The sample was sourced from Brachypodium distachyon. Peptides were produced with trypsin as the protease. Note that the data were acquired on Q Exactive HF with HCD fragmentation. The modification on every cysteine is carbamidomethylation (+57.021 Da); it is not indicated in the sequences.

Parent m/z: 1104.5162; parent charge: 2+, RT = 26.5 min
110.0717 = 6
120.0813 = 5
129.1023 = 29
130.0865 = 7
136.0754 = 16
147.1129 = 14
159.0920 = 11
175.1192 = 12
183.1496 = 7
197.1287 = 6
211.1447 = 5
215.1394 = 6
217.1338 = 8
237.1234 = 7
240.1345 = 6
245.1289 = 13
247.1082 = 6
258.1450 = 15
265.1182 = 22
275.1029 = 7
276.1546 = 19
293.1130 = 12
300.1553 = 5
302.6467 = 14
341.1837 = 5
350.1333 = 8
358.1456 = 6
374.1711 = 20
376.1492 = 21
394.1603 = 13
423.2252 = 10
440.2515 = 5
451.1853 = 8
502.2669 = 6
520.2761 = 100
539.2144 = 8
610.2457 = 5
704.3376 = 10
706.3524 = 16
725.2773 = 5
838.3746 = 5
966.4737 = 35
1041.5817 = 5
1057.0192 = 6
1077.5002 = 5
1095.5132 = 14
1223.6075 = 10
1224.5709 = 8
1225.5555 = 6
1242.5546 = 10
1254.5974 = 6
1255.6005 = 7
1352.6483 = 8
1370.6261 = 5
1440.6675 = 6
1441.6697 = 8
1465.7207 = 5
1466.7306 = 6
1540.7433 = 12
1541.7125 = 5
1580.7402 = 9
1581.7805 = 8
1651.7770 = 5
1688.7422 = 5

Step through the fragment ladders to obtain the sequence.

The precursor ion at m/z 1104.5162 carries charge 2+, so its neutral mass is 2207.018 Da.

y ions in order from the C-terminus, measured from water plus a proton (19.018):
y1 147.1129: +128.0951 = K
y2 276.1546: +129.0417 = E
y3 423.2252: +147.0706 = F
y4 520.2761: +97.0509 = P
y5 706.3524: +186.0763 = W
y7 966.4737: +260.1213 = maybe L/I + M(+15.99), or P + Y; order not shown
y8 1095.5132: +129.0395 = E
y9 1223.6075: +128.0943 = K
y10 1352.6483: +129.0408 = E
y11 1465.7207: +113.0724 = L/I
y12 1580.7402: +115.0195 = D
y13 1651.7770: +71.0368 = A
MH+ minus the last y ion: 556.25 = a gap of unknown composition

The b ions, taken from the N-terminus, build up from a proton (1.007):
b2 293.1130: +292.1057 = maybe E + Y; order not shown
b3 394.1603: +101.0473 = T
b? 1242.5546: +848.3943 = a gap of unknown composition
b? 1688.7422: +446.1876 = a gap of unknown composition

Between the cleavages of b 394.1603 and y 1651.7770, by the precursor mass: 163.10 = Y

Putting the steps together: [gap 292.1057]TYADLEKE[gap 260.1213]WPFEK. This is not a full sequence. Any L could be I.

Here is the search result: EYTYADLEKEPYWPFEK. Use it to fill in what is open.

EY accounts for the 292.1057 gap (calc. 292.106).
PY accounts for the 260.1213 gap (calc. 260.116).
The peptide's calculated mass is 2207.010 Da.

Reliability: 99%
Peaks accounted for: immonium F (120.0813) | y1-H2O (129.1023) | y1-NH3 (130.0865) | immonium Y (136.0754) | y1 (147.1129) | immonium W (159.0920) | internal PF-CO (217.1338) | internal PF (245.1289) | y2-H2O (258.1450) | a2 (265.1182) | b2-H2O (275.1029) | y2 (276.1546) | b2 (293.1130) | internal ADL (300.1553) | internal YAD (350.1333) | internal PFE (374.1711) | b3-H2O (376.1492) | b3 (394.1603) | y3 (423.2252) | internal TYAD (451.1853) | y4-H2O (502.2669) | y4 (520.2761) | b4-H2O (539.2144) | b5-H2O (610.2457) | y5 (706.3524) | b6-H2O (725.2773) | y7 (966.4737) | y8-H2O (1077.5002) | y8 (1095.5132) | y9 (1223.6075) | b10 (1242.5546) | y10 (1352.6483) | y11 (1465.7207) | y11 isotope (1466.7306) | y12 (1580.7402) | y13 (1651.7770) | b13 (1688.7422)